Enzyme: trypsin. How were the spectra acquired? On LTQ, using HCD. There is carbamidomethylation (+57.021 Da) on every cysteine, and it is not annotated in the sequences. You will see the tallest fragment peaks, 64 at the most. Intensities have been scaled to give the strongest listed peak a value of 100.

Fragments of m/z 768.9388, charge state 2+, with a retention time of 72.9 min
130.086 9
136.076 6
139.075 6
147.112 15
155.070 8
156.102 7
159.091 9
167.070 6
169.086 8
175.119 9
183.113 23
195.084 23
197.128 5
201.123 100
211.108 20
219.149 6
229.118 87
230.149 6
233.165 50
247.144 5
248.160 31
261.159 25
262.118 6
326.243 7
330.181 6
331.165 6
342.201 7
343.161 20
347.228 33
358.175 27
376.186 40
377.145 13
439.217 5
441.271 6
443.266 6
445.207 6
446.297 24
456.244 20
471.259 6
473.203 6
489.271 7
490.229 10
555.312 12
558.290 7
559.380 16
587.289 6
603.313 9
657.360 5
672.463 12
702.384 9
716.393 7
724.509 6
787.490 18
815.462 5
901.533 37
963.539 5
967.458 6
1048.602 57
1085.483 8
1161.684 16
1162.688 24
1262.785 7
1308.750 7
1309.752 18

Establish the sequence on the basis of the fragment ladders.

Neutral mass 1535.863 Da (precursor m/z 768.9388, 2+).

y ladder, starting at 19.018 for water plus a proton, read from the C-terminus:
y1 147.112: +128.094 = K
y2 248.160: +101.048 = T
y3 347.228: +99.068 = V
y4 446.297: +99.069 = V
y5 559.380: +113.083 = L/I
y6 672.463: +113.083 = L/I
y7 787.490: +115.027 = D
y8 901.533: +114.043 = N
y9 1048.602: +147.069 = F
y10 1161.684: +113.082 = L/I
y11 1308.750: +147.066 = F
Gap from the last y ion to MH+: 228.12 = a gap (could be D + L/I, or E + V, in either order)

b series read N-terminus first; origin at a proton (1.007):
b2 229.118: +228.111 = a gap (could be D + L/I, or E + V, or M + P, in either order)
b3 376.186: +147.068 = F
b4 489.271: +113.085 = L/I

Putting the steps together: {228.111}FLFNDLLVVTK. This is not a full sequence. Read L as L or I.

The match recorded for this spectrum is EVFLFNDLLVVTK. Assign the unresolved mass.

EV accounts for the 228.111 gap (calc. 228.111).
The peptide's calculated mass is 1535.860 Da.

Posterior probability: 99%
Peak annotations:
130.086  y1-NH3
147.112  y1
201.123  a2
211.108  b2-H2O
219.149  internal VF-CO
229.118  b2
230.149  y2-H2O
233.165  internal FL-CO
247.144  internal VF
248.160  y2
261.159  internal FL
262.118  internal FN
326.243  internal LLV
342.201  internal DLL
343.161  internal NDL
347.228  y3
358.175  b3-H2O
376.186  b3
377.145  internal FND
441.271  internal DLLV
446.297  y4
456.244  internal NDLL
471.259  b4-H2O
489.271  b4
490.229  internal LFND
559.380  y5
672.463  y6
787.490  y7
901.533  y8
1048.602  y9
1161.684  y10
1308.750  y11